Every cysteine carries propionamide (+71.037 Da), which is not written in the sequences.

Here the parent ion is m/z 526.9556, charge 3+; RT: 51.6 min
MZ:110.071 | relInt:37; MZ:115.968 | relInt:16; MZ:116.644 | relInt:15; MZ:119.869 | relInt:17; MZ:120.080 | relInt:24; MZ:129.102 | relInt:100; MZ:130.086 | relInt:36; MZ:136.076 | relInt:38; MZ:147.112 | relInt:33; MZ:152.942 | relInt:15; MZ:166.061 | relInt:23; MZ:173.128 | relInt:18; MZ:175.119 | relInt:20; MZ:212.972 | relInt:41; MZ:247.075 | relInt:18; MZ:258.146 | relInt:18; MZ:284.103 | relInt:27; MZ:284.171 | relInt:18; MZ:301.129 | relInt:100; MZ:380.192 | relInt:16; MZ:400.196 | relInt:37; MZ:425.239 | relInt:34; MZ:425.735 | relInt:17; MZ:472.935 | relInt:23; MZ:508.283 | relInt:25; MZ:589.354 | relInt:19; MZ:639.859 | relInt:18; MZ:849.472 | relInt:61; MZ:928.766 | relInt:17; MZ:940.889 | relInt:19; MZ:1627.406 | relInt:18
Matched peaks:
110.07,immonium H
129.10,y1-H2O
130.09,y1-NH3
136.08,immonium Y
147.11,y1
258.15,y2-H2O
301.13,b2
400.20,b3
425.24,y7^2+
589.35,y5
639.86,y11^2+
849.47,y7
Rank 1: YHVTTKPYTIVEK
Estimated probability: 90%
Modified residues: none
Precursor error: -0.2 ppm
Intensity explained: 58%
Taxon: Bos taurus
Observed mass: 1577.845 Da
Stretches of unproven order: Y1-H2, T4-K6, P7-Y8, T9-E12

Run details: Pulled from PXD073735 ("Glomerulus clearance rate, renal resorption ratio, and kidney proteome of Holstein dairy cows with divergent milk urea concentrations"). The sample material stems from Bos taurus. Sample details: strain: German Holstein; material: kidney cortex and medulla; medium: total mixed ration, 15% crude protein. Proteins were cut into peptides with trypsin. Recorded on Q Exactive HF.